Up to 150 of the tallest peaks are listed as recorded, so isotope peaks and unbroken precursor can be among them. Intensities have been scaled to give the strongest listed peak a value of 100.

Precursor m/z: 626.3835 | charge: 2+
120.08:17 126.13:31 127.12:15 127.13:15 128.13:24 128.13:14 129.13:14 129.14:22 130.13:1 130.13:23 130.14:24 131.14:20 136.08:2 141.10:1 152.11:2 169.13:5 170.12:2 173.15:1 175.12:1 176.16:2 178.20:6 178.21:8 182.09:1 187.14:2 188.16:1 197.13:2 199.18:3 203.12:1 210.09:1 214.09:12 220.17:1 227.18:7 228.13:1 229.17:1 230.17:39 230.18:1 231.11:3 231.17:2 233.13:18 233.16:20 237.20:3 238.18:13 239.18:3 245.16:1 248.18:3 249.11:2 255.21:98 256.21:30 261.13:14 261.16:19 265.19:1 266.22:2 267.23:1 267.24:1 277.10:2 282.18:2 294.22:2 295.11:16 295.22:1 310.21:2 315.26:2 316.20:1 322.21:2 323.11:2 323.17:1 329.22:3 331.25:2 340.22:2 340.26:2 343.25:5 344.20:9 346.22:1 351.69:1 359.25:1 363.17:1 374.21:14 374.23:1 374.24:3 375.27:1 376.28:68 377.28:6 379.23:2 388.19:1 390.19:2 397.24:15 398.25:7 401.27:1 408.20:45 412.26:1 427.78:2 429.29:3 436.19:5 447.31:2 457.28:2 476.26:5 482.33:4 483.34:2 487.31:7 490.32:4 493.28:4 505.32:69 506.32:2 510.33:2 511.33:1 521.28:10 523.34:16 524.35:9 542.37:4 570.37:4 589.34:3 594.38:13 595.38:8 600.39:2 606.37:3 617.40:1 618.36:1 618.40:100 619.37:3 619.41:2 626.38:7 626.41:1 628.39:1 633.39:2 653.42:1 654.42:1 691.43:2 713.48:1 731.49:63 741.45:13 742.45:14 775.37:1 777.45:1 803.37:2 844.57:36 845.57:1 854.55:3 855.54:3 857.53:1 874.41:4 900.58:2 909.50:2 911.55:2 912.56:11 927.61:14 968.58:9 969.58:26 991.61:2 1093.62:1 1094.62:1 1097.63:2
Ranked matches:
#1 LFM[Oxidation]LLLEK[TMT6plex] (99%)
Modifications: oxidation on M3 and a TMT 6/10/11-plex tag on K8 | Formula: C57[13C]4H103N10[15N]O14S | Calculated mass: 1250.7511 Da | Error: +1.1 ppm | Backbone bonds with an ion: 6 of 7 | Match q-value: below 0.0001 | Protein match: DNA damage-binding protein 1 (Ddb1, Q3U1J4) | Residues whose order the peaks leave open: L1-F2
Fragment ions: 618.40 (y3), 505.32 (y2), 376.28 (y1), 731.49 (y4), 408.20 (b3), 230.17 (tag ion), 844.57 (y5), 126.13 (tag reporter), 128.13 (tag reporter), 130.14 (tag reporter), 130.13 (tag reporter), 129.14 (tag reporter), 233.16 (a2), 131.14 (tag reporter), 261.16 (b2), 233.13 (internal M[Oxidation]L-28), 120.08 (imm F), 295.11 (internal FM[Oxidation]), 127.12 (tag reporter), 127.13 (tag reporter), 128.13 (tag reporter), 129.13 (tag reporter), 927.61 (y6-64), 374.21 (internal M[Oxidation]LL), 261.13 (internal M[Oxidation]L), 594.38 (precursor-64^2+), 521.28 (b4), 344.20 (b3-64), 487.31 (y2-18), 227.18 (internal LL), 377.28 (y1 13C), 570.37 (b5-64), 493.28 (a4), 199.18 (internal LL-28), 390.19 (b3-18), 991.61 (y6), 231.17 (tag ion 13C), 340.26 (internal LLL), 457.28 (b4-64), 600.39 (y3-18), 619.41 (y3 13C), 506.32 (y2 13C), 130.13 (tag reporter), 713.48 (y4-18), 845.57 (y5 13C), 359.25 (y1-17)

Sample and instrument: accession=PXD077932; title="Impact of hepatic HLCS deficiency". The sample is from Mus musculus. Digestion of the proteins employed trypsin. Spectra were acquired by HCD fragmentation; the instrument was Orbitrap Fusion Lumos.